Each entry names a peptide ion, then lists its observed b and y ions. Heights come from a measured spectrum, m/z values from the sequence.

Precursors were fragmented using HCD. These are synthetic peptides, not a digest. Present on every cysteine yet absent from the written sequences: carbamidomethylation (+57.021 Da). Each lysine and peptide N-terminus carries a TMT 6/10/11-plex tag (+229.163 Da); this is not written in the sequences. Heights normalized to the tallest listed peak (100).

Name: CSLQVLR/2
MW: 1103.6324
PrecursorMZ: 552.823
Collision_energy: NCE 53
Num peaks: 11
175.1190 100 y1+
288.2030 11 y2+
358.2267 2 y6++
387.2714 5 y3+
390.2009 52 b1+
477.2329 92 b2+
515.3300 3 y4+
590.3170 35 b3+
628.4141 2 y5+
715.4461 3 y6+
718.3755 18 b4+

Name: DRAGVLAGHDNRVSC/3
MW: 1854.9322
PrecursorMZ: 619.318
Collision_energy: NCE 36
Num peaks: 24
179.0485 25 y1+
251.1528 6 b2++
266.0805 17 y2+
315.1821 8 b4++
345.1971 9 b1+
364.7163 8 b5++
421.2583 21 b6++
444.1931 24 y7++
456.7769 20 b7++
472.7038 12 y8++
485.2876 13 b8++
508.2224 6 y9++
553.8170 12 b9++
564.7643 4 y10++
611.3305 100 b10++
614.2986 23 y11++
635.2930 84 y5+
728.4252 6 b5+
750.3199 26 y6+
756.3784 7 y14++
887.3788 9 y7+
944.4003 20 y8+
969.5679 10 b8+
1015.4374 15 y9+

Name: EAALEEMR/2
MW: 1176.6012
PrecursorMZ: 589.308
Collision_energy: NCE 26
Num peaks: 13
175.1190 22 y1+
306.1594 100 y2+
359.2128 13 b1+
430.2499 6 b2+
435.2020 18 y3+
501.2870 9 b3+
614.3711 13 b4+
677.3287 3 y5+
743.4137 31 b5+
748.3658 5 y6+
819.4029 13 y7+
872.4563 87 b6+
1003.4968 11 b7+

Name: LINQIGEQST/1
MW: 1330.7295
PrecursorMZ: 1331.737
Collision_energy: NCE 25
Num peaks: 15
335.1561 1 y3+
343.2543 13 b1+
456.3383 29 b2+
521.2202 1 y5+
570.3813 19 b3+
634.3043 3 y6+
698.4398 57 b4+
762.3629 3 y7+
811.5239 100 b5+
868.5453 18 b6+
876.4058 7 y8+
989.4898 4 y9+
997.5880 51 b7+
1125.6465 48 b8+
1212.6786 37 b9+

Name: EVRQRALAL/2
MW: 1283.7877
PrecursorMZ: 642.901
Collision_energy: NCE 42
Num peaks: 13
132.1019 24 y1+
203.1390 39 y2+
359.2128 86 b1+
449.7747 55 b5++
458.2812 50 b2+
463.7983 100 y8++
485.2932 29 b6++
541.8352 30 b7++
543.3613 24 y5+
577.3538 31 b8++
614.3823 25 b3+
671.4199 27 y6+
742.4409 17 b4+

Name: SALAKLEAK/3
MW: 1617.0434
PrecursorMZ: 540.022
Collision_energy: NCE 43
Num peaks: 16
317.2022 75 b1+
376.2757 93 y1+
388.2393 100 b2+
447.3128 98 y2+
465.3128 56 b5++
501.3234 89 b3+
521.8549 20 b6++
523.8524 10 y5++
559.3709 26 y6++
572.3605 86 b4+
576.3555 64 y3+
586.3762 46 b7++
615.9129 16 y7++
621.8947 9 b8++
651.4315 16 y8++
689.4395 69 y4+

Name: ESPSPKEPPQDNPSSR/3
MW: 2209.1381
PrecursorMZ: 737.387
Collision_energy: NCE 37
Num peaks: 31
175.1190 14 y1+
262.1510 3 y2+
349.1830 1 y3+
359.2128 26 b1+
446.2358 37 y4+
450.7121 6 y8++
499.2385 18 y9++
542.8238 27 b6++
560.2787 83 y5+
607.3451 100 b7++
630.3297 19 b4+
655.8715 15 b8++
675.3057 5 y6+
704.3978 1 b9++
727.3824 9 b5+
768.4271 11 b10++
790.9152 25 y12++
803.3642 3 y7+
825.9406 60 b11++
834.4312 6 y13++
882.9575 42 y14++
900.4170 14 y8+
926.4736 22 y15++
931.4885 1 b13++
975.0045 2 b14++
997.4697 79 y9+
1018.5204 12 b15++
1084.6403 2 b6+
1126.5123 7 y10+
1213.6829 10 b7+
1580.8230 1 y12+